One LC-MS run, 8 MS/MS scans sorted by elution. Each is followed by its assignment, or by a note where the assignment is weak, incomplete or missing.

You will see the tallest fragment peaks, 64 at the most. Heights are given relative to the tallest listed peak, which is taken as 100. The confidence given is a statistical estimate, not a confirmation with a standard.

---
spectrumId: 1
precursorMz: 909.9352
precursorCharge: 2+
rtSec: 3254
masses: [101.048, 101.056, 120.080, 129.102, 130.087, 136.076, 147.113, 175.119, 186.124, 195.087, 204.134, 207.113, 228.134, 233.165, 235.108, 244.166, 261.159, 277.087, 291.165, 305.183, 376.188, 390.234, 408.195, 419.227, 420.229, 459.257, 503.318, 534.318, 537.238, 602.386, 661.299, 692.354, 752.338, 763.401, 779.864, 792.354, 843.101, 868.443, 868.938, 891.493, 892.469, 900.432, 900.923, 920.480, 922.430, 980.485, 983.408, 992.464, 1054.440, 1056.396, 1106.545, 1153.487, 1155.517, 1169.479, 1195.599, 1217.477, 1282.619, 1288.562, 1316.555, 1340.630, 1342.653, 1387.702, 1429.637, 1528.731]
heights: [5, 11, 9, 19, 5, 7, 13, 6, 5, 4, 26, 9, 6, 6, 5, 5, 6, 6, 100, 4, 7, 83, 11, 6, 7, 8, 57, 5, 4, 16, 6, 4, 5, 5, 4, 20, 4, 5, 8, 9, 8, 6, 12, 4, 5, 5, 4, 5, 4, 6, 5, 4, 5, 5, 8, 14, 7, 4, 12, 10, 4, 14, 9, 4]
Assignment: FIM[+15.9949]ESGAKGC[+47.9847]EVIVSGK
Match confidence: 0.85
Other contenders: -
Assigned peaks: 147.113 [y1]; 204.134 [y2]; 291.165 [y3]; 390.234 [y4]; 503.318 [y5]; 602.386 [y6]; 1195.599 [y12]; 1282.619 [y13]; 779.864 [y15^2]; 261.159 [b2]; 408.195 [b3]; 537.238 [b4]; 752.338 [b7]; 1217.477 [b11]; 1316.555 [b12]; 1429.637 [b13]; 129.102 [y1-H2O]; 130.087 [y1-NH3]; 186.124 [y2-H2O]; 922.430 [y9-NH3]; 1153.487 [b11-CH4SO]; 233.165 [a2]; 1288.562 [a12]; 900.923 [precursor-H2O^2]; 277.087 [M[+15.9949]E internal]; 120.080 [F immonium]

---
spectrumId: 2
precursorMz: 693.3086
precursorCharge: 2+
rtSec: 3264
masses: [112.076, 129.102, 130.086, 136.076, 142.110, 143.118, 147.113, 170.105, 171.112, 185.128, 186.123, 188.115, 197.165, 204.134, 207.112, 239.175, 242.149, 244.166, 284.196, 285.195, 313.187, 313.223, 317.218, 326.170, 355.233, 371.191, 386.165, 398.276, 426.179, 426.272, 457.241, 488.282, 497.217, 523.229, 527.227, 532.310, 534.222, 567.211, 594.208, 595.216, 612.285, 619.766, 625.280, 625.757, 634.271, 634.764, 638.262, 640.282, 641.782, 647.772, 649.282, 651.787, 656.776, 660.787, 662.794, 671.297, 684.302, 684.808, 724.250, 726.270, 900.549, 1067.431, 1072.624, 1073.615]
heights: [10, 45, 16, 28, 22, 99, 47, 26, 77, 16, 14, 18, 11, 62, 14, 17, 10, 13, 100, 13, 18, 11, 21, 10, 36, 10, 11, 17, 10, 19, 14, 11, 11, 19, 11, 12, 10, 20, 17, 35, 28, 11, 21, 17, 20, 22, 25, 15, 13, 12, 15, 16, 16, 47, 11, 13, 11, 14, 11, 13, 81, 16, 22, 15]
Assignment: GILAADESTGTIGK and an iron(III) ion in place of three protons (+52.911 Da), position not fixed by the fragments
Match confidence: 0.90
Other contenders: -
Assigned peaks: 147.113 [y1]; 204.134 [y2]; 317.218 [y3]; 171.112 [b2]; 284.196 [b3]; 355.233 [b4]; 426.272 [b5]; 594.208 [b6]; 129.102 [y1-H2O]; 130.086 [y1-NH3]; 186.123 [y2-H2O]; 143.118 [a2]; 398.276 [a5]; 684.302 [precursor-H2O^2]; 684.808 [precursor-H2O^2 iso1]

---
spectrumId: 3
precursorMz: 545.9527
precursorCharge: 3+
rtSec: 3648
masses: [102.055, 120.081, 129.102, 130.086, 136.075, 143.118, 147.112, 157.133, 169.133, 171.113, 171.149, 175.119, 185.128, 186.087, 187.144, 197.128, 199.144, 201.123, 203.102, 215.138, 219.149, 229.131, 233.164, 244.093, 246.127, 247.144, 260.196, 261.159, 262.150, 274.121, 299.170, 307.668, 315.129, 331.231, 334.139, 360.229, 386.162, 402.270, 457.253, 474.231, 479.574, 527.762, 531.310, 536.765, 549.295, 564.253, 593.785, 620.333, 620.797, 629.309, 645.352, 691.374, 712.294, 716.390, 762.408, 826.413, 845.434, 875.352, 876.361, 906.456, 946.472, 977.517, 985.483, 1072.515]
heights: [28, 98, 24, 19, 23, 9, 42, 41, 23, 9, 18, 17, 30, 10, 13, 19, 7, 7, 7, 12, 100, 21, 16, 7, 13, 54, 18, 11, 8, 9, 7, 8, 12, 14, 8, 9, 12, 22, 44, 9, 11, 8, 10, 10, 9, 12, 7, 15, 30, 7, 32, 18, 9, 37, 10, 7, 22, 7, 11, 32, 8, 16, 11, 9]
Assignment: VFLANSGTEANEAAIK at M+1
Match confidence: 0.99
Other contenders: -
Assigned peaks: 147.112 [y1]; 260.196 [y2]; 331.231 [y3]; 402.270 [y4]; 531.310 [y5]; 645.352 [y6]; 716.390 [y7]; 845.434 [y8]; 946.472 [y9]; 247.144 [b2]; 360.229 [b3]; 129.102 [y1-H2O]; 130.086 [y1-NH3]; 985.483 [y10-H2O]; 1072.515 [y11-H2O]; 536.765 [y11-H2O^2]; 593.785 [y12-H2O^2]; 629.309 [y13-H2O^2]; 229.131 [b2-H2O]; 219.149 [a2]; 157.133 [LA-CO internal]; 185.128 [LA internal]; 186.087 [AN internal]; 233.164 [FL-CO internal]; 244.093 [NE internal]; 261.159 [FL internal]; 299.170 [LAN internal]; 315.129 [EAN internal]; 102.055 [E immonium]; 120.081 [F immonium]

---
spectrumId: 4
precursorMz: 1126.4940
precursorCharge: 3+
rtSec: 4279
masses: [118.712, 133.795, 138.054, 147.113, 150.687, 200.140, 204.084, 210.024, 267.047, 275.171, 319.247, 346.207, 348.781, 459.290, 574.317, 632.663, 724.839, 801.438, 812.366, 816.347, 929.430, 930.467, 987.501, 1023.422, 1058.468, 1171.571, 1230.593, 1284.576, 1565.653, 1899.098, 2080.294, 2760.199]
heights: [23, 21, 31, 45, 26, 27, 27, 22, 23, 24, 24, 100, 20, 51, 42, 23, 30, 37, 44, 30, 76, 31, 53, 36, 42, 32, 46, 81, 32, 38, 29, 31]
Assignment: KAM[+15.9949]NPEEIELQEDDEDDEGGEGENLDIAQK at M+1
Match confidence: 0.85
Other contenders: -
Assigned peaks: 147.113 [y1]; 275.171 [y2]; 346.207 [y3]; 459.290 [y4]; 574.317 [y5]; 801.438 [y7]; 987.501 [y9]; 1230.593 [y12]; 200.140 [b2]; 816.347 [b7]; 929.430 [b8]; 1058.468 [b9]; 1171.571 [b10]

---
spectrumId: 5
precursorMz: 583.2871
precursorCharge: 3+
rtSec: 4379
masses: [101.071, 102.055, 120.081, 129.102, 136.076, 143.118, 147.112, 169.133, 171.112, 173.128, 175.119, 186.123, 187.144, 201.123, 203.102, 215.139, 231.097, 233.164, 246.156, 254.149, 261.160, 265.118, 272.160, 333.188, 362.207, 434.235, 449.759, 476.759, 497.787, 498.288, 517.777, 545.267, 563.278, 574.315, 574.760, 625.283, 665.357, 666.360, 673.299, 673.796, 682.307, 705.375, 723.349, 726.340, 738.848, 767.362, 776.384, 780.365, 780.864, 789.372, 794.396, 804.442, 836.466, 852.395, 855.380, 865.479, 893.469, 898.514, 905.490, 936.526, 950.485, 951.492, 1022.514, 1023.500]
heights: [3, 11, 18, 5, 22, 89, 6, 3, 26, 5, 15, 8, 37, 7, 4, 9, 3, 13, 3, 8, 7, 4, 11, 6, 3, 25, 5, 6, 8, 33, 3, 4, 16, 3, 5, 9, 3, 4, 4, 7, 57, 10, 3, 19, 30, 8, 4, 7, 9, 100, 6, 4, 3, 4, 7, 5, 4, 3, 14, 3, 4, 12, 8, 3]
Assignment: not identified

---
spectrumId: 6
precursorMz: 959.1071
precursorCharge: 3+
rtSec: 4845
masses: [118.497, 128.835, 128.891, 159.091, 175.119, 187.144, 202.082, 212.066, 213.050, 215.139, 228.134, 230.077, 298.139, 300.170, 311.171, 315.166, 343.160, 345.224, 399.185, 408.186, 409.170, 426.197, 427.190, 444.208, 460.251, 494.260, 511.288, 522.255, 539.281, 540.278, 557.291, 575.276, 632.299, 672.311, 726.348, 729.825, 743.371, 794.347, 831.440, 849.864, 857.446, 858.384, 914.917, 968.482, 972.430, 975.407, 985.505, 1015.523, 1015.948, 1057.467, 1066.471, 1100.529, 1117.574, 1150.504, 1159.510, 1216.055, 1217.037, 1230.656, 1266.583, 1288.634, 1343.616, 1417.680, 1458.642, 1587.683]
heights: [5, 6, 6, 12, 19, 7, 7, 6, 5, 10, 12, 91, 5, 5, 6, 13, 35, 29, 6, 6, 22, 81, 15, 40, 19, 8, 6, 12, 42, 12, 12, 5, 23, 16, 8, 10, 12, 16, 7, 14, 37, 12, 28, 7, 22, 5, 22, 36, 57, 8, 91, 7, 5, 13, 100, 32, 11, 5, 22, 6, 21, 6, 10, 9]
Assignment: DNLTLWTSDLQEDGGEDQPKGDDAVR at M+1
Match confidence: 0.99
Other contenders: -
Assigned peaks: 175.119 [y1]; 345.224 [y3]; 460.251 [y4]; 575.276 [y5]; 632.299 [y6]; 857.446 [y8]; 985.505 [y9]; 1100.529 [y10]; 1343.616 [y13]; 672.311 [y13^2]; 1458.642 [y14]; 729.825 [y14^2]; 1587.683 [y15]; 794.347 [y15^2]; 914.917 [y17^2]; 972.430 [y18^2]; 1015.948 [y19^2]; 1066.471 [y20^2]; 1159.510 [y21^2]; 1216.055 [y22^2]; 1266.583 [y23^2]; 230.077 [b2]; 343.160 [b3]; 444.208 [b4]; 557.291 [b5]; 743.371 [b6]; 968.482 [y9-NH3]; 849.864 [y16-NH3^2]; 1057.467 [y20-H2O^2]; 212.066 [b2-H2O]; 213.050 [b2-NH3]; 426.197 [b4-H2O]; 539.281 [b5-H2O]; 726.348 [b6-NH3]; 202.082 [a2]; 315.166 [a3]; 187.144 [LT-CO internal]; 215.139 [LT internal]; 228.134 [NL internal]; 300.170 [LW internal]; 159.091 [W immonium]

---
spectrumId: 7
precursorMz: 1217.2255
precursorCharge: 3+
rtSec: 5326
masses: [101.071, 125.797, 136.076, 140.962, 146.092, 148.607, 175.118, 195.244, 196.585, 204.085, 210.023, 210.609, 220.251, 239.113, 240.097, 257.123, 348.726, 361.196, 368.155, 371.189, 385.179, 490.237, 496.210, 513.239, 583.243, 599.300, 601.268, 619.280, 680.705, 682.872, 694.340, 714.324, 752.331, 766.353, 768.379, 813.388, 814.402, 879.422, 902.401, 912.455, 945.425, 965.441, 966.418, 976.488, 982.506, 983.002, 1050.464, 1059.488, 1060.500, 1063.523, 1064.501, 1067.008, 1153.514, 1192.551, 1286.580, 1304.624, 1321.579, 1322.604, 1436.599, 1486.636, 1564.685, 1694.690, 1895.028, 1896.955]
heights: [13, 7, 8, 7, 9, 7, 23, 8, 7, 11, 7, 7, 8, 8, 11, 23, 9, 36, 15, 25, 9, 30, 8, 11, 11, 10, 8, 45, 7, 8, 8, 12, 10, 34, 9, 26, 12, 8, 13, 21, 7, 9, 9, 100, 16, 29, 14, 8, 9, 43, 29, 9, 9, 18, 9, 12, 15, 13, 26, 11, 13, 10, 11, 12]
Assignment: LEQLDDVVM[+15.9949]QQQQQQQQQDEESPLFEEWR at M+2
Match confidence: 0.90
Other contenders: -
Assigned peaks: 175.118 [y1]; 361.196 [y2]; 490.237 [y3]; 619.280 [y4]; 766.353 [y5]; 879.422 [y6]; 976.488 [y7]; 1063.523 [y8]; 1192.551 [y9]; 1321.579 [y10]; 1436.599 [y11]; 1564.685 [y12]; 371.189 [b3]; 599.300 [b5]; 714.324 [b6]; 813.388 [b7]; 912.455 [b8]; 1059.488 [b9]; 601.268 [y4-H2O]; 902.401 [y14-NH3^2]; 966.418 [y15-NH3^2]; 1286.580 [y20-NH3^2]; 257.123 [QQ internal]; 385.179 [QQQ internal]; 513.239 [QQQQ internal]; 101.071 [Q immonium]; 1060.500 [b9 iso1]

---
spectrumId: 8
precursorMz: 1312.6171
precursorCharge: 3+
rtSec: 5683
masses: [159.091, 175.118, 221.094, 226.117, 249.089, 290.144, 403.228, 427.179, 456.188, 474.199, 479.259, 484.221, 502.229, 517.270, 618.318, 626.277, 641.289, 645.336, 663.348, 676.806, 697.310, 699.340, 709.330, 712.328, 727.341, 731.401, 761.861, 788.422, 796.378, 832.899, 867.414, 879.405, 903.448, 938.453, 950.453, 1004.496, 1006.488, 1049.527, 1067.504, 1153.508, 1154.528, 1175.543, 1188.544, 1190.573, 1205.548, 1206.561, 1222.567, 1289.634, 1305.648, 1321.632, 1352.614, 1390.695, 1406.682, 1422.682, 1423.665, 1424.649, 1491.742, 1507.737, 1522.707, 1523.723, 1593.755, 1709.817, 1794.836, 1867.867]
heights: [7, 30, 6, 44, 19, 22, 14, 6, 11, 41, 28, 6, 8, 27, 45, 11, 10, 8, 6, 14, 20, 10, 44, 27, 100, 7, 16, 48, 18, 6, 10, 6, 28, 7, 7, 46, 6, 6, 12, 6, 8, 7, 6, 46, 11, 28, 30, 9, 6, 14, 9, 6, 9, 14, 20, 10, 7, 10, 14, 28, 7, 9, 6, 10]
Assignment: M[+15.9949]TPQPGVPAEEAGAAVAAESSTGTWTTVW[+31.9898]TDGLTNLDR
Match confidence: 0.85
Other contenders: -
Assigned peaks: 175.118 [y1]; 290.144 [y2]; 403.228 [y3]; 517.270 [y4]; 618.318 [y5]; 731.401 [y6]; 788.422 [y7]; 903.448 [y8]; 1004.496 [y9]; 1222.567 [y10]; 1321.632 [y11]; 1422.682 [y12]; 1523.723 [y13]; 1709.817 [y14]; 1867.867 [y16]; 249.089 [b2]; 474.199 [b4]; 727.341 [b7]; 1153.508 [b11]; 1352.614 [b14]; 1522.707 [b16]; 1593.755 [b17]; 1205.548 [y10-NH3]; 456.188 [b4-H2O]; 709.330 [b7-H2O]; 221.094 [a2]; 226.117 [PQ internal]; 427.179 [PAEE internal]; 479.259 [PQPGV internal]; 159.091 [W immonium]

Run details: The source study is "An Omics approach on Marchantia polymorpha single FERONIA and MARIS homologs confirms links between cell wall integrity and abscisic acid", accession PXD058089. Sample species: Marchantia polymorpha. Conditions of this sample: run type: fraction series; material: thallus with rhizoids; pooled conditions: Tak-1, Tak-2, Mpfer-1, Mpmri-1; extract: strong cation exchange fractionation; fraction: SCX fraction 5. Cleavage enzyme: trypsin. The peptide ions were fragmented by HCD; the mass spectrometer was Q Exactive Plus.